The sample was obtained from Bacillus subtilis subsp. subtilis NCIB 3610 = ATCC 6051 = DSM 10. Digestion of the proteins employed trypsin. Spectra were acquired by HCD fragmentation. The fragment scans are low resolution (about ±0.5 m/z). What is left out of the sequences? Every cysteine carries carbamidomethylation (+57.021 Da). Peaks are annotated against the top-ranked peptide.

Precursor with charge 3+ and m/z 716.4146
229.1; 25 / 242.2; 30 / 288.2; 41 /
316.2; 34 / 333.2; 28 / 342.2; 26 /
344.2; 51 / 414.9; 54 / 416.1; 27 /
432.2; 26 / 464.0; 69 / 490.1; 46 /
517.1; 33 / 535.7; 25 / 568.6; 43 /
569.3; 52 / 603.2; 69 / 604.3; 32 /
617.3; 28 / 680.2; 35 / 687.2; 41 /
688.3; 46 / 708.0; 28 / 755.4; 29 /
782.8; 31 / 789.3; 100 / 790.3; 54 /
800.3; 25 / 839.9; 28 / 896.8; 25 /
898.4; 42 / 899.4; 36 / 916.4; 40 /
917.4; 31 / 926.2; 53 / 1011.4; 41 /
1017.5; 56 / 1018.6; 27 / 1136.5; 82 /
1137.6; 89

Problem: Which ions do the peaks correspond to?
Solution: 490.1 (y4+), 569.3 (y9++), 603.2 (y5+), 604.3 (y5+ M+1), 680.2 (b12++ or b6-H2O+), 782.8 (y13++), 789.3 (y6+), 790.3 (y6+ M+1), 839.9 (y14++), 898.4 (b8+), 1011.4 (b9+), 1136.5 (y9+)

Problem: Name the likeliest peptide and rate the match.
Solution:
1. KLDLLDTVLPLHWILSDR [99%]

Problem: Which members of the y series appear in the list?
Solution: y4, y5, y6, y9, y13 and y14.

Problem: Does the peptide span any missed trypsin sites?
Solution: 1 (after K1).

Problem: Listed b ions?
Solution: b8 and b9.

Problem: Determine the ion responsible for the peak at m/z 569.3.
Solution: The m/z 569.3 peak is y9++, meaning the last 9 residues (PLHWILSDR), charge 2+.